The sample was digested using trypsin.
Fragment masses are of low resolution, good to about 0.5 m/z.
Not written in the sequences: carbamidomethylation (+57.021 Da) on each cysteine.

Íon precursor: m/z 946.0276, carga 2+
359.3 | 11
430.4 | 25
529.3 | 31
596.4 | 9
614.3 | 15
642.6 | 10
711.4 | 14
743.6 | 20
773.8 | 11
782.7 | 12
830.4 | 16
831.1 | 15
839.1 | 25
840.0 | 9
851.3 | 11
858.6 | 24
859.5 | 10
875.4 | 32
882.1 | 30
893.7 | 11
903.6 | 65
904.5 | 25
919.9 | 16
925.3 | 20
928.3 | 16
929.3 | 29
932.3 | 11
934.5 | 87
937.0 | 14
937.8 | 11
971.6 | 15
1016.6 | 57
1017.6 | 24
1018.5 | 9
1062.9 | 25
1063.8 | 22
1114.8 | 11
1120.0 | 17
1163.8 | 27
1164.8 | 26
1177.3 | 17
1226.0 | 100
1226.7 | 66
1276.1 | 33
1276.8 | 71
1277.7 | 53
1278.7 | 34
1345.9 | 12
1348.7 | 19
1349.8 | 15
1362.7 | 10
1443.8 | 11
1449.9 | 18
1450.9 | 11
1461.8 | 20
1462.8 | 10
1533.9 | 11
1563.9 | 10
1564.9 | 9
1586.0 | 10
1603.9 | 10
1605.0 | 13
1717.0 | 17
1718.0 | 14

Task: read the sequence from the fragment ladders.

At charge 2+, a precursor m/z of 946.0276 gives a neutral mass of 1890.041 Da.

y series from the C-terminal end, starting value H2O + H+ (19.018):
y? 359.3: +340.3 = a stretch of undetermined residues
y? 430.4: +71.1 = A
y? 529.3: +98.9 = V
y? 642.6: +113.3 = L/I
y? 743.6: +101.0 = T
y? 903.6: +160.0 = C(+57.02)
y? 1016.6: +113.0 = L/I
y? 1163.8: +147.2 = F
y? 1277.7: +113.9 = N
y? 1348.7: +71.0 = A
y? 1449.9: +101.2 = T
y? 1563.9: +114.0 = N
Between the last y ion and the whole peptide (MH+): 327.1 = a stretch of undetermined residues

b series, N-terminal residue first, counted from a proton (1.007):
b? 614.3: +613.3 = a stretch of undetermined residues
b? 875.4: +261.1 = perhaps C(+57.02) + T, or F + N, or M(+15.99) + N (order unknown)
b? 1362.7: +487.3 = a stretch of undetermined residues
b? 1461.8: +99.1 = V
b? 1603.9: +142.1 = perhaps A + A
b? 1717.0: +113.1 = L/I
Delta mass, final b ion to full peptide (MH+ minus water): 156.0 = R

Between the cleavages of b 1603.9 and y 359.3, by the precursor mass: 71.1 = A

Reading, N- to C-terminus: [327.1]NTANFLCTLVAALR (unresolved stretches are given as masses). Mass does not tell L from I, so L stands for either.

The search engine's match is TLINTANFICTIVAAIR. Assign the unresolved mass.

TLI accounts for the 327.1 gap (calc. 327.216).
Whole peptide: calculated 1890.040 Da, measured 1890.041.

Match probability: 99%
Explained peaks:
359.3: y3
430.4: y4
529.3: y5
596.4: b6-H2O
614.3: b6
642.6: y6
711.4: b7-NH3
743.6: y7
782.7: y14^2
839.1: y15^2
858.6: b8-NH3
859.5: b8-NH3 13C
875.4: b8
903.6: y8
904.5: y8 13C
937.0: precursor-H2O^2
971.6: b9-NH3
1016.6: y9
1017.6: y9 13C
1163.8: y10
1277.7: y11
1278.7: y11 13C
1348.7: y12
1349.8: y12 13C
1362.7: b12
1443.8: b13-H2O
1449.9: y13
1450.9: y13 13C
1461.8: b13
1462.8: b13 13C
1563.9: y14
1564.9: y14 13C
1586.0: b15-H2O
1603.9: b15
1717.0: b16
1718.0: b16 13C